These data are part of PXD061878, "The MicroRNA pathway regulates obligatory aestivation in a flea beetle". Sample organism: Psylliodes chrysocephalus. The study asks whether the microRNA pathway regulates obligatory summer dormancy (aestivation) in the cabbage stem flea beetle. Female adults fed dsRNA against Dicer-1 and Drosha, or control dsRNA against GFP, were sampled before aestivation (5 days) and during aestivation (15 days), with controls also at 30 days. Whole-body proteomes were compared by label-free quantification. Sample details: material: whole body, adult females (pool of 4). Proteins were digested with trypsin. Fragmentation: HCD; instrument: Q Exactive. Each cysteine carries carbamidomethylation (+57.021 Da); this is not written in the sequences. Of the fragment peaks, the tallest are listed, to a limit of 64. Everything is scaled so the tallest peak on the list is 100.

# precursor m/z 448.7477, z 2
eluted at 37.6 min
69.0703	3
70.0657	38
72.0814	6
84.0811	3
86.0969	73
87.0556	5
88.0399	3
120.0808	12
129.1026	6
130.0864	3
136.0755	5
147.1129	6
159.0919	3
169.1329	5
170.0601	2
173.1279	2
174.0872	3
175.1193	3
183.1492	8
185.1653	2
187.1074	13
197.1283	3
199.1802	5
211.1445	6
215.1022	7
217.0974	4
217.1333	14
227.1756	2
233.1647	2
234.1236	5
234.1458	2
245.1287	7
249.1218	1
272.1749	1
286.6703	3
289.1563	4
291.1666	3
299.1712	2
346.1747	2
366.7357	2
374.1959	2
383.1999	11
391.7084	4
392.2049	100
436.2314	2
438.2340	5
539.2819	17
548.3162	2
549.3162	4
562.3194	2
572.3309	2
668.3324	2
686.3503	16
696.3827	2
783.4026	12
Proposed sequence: IPFTFGSK
Certainty: secure
Formula: C44H65N9O11; Error: +0.5 ppm; Protein: Ku domain-containing protein (PSYICH_LOCUS2976, A0A9P0G8Q2); Location: 224-231; Measured neutral mass: 895.481 Da; Order taken from the database: none
Marked peaks: 147.1129 = y1; 234.1458 = y2; 291.1666 = y3; 438.2340 = y4; 539.2819 = y5; 686.3503 = y6; 783.4026 = y7; 392.2049 = y7(2+); 211.1445 = b2; 129.1026 = y1-H2O; 130.0864 = y1-NH3; 383.1999 = y7-H2O(2+); 183.1492 = a2; 217.1333 = internal-PF-CO; 245.1287 = internal-PF; 249.1218 = internal-FT; 346.1747 = internal-PFT; 70.0657 = Imm-P; 84.0811 = Imm-K-NH3; 86.0969 = Imm-L/I; 120.0808 = Imm-F